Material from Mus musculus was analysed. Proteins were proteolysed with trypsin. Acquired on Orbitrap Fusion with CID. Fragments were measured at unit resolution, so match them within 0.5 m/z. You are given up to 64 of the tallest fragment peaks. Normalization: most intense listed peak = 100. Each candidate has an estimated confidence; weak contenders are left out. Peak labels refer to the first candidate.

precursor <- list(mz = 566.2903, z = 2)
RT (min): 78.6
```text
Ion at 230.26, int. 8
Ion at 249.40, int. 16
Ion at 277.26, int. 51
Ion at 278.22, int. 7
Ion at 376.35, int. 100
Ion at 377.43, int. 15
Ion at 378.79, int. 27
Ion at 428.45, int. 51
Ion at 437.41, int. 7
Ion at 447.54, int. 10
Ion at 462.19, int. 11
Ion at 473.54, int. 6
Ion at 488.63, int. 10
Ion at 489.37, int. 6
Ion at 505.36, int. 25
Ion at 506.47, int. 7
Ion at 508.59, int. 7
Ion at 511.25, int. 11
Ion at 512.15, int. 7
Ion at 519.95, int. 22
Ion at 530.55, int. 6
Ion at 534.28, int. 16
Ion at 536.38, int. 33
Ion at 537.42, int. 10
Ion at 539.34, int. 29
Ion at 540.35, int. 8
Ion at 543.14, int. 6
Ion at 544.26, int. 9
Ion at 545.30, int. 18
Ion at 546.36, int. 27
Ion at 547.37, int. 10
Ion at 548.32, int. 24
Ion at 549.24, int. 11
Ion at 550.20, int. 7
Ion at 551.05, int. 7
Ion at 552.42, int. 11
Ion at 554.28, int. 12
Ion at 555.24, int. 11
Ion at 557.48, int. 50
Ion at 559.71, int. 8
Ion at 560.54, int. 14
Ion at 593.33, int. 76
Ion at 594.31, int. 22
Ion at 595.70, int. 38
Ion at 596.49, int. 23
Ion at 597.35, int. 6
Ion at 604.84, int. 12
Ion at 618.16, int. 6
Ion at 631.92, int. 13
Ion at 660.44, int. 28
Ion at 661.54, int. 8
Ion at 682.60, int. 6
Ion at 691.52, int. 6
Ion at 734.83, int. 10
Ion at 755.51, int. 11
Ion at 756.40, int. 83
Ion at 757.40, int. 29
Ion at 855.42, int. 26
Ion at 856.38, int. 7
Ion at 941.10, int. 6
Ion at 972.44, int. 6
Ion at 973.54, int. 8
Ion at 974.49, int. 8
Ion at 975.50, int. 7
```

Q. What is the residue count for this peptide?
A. It contains 7 residues.

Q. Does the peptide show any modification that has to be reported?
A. Yes; carbamidomethylation on C6 and a TMT 6/10/11-plex tag on K7.

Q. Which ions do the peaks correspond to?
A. 536.38 [y(2)] | 593.33 [y(3)] | 378.79 [y(4)++] | 855.42 [y(5)] | 428.45 [y(5)++] | 277.26 [b(2)] | 539.34 [b(4)] | 249.40 [a(2)] | 376.35 [y(1) or b(3)] | 756.40 [y(4) or b(6)] | 557.48 [parent-H2O++] | 537.42 [y(2) isotope] | 540.35 [b(4) isotope] | 594.31 [y(3) isotope] | 856.38 [y(5) isotope]

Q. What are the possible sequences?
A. FEVYGC[+57.0215]K[+229.1629]
Conf.: fairly confident, 95%

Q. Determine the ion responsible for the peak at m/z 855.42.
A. The identity of the m/z 855.42 peak is y(5): the last 5 residues (VYGCK), charge 1+.

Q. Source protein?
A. Neuropilin-1 (Nrp1, P97333), residues 419 to 425.

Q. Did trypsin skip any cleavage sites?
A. The peptide contains none.